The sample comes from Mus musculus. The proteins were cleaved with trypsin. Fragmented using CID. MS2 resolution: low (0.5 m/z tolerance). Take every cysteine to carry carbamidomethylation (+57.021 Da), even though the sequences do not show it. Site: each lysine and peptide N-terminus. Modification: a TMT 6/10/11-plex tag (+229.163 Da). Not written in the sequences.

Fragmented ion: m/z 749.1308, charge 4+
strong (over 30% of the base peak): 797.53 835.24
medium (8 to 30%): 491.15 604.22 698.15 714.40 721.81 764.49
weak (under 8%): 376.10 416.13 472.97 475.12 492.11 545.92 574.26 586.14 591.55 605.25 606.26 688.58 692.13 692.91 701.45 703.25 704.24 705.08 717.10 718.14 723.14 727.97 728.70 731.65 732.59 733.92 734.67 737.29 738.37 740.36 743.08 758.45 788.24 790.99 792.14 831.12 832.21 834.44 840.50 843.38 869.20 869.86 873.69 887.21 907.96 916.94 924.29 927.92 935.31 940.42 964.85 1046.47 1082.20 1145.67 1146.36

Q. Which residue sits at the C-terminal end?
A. Lysine, K.

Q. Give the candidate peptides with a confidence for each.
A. AIYNSGQDHVQNEENYAQVLDK [confident]

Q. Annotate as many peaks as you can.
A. 376.10 = y1, 491.15 = y2, 492.11 = y2 iso1, 586.14 = y3-H2O, 604.22 = y3, 605.25 = y3 iso1, 703.25 = y4, 704.24 = y4 iso1, 714.40 = y16-H2O^3, 721.81 = b11^2, 835.24 = b6, 840.50 = y12^2, 907.96 = b14^2, 964.85 = b15^2, 1046.47 = b16^2, 1146.36 = b18^2

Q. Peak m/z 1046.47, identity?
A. The m/z 1046.47 peak is b16^2, meaning the first 16 residues (AIYNSGQDHVQNEENY), charge 2+.

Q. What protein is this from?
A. Arf-GAP with SH3 domain, ANK repeat and PH domain-containing protein 1 (Asap1, Q9QWY8), residues 80 to 101.

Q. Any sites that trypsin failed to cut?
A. No missed sites.

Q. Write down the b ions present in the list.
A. b6, b11, b14, b15, b16 and b18.